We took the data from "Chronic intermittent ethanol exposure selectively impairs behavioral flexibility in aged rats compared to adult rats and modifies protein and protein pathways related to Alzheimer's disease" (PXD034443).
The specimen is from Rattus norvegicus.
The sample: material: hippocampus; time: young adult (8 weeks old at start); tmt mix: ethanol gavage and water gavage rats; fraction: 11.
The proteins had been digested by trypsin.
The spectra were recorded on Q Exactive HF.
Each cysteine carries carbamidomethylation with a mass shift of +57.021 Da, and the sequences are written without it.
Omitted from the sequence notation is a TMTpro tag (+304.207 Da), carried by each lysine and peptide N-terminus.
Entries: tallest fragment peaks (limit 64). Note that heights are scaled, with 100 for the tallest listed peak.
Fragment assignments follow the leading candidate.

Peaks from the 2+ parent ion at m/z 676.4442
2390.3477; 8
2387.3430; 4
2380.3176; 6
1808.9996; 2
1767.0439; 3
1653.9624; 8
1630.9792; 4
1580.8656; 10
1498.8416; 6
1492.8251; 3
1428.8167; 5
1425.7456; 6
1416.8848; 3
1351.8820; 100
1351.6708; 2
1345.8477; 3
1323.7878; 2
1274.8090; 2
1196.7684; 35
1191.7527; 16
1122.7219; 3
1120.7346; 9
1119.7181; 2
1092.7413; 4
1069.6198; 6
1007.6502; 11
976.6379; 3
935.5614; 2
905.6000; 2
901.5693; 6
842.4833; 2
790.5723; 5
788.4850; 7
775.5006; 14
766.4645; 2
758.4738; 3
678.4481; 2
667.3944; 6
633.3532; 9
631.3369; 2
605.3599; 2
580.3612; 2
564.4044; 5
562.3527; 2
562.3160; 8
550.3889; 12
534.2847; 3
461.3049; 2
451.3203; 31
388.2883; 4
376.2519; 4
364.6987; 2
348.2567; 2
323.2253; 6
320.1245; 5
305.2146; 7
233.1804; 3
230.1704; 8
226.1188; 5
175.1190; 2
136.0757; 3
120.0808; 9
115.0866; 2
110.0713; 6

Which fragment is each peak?
451.32,y1
564.40,y2
790.57,y4
905.60,y5
976.64,y6
376.25,b1
562.32,b3
788.49,b5
901.57,b6
348.26,a1
1351.88,precursor
305.21,tag ion

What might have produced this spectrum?
#1 AADLLLK, 0.95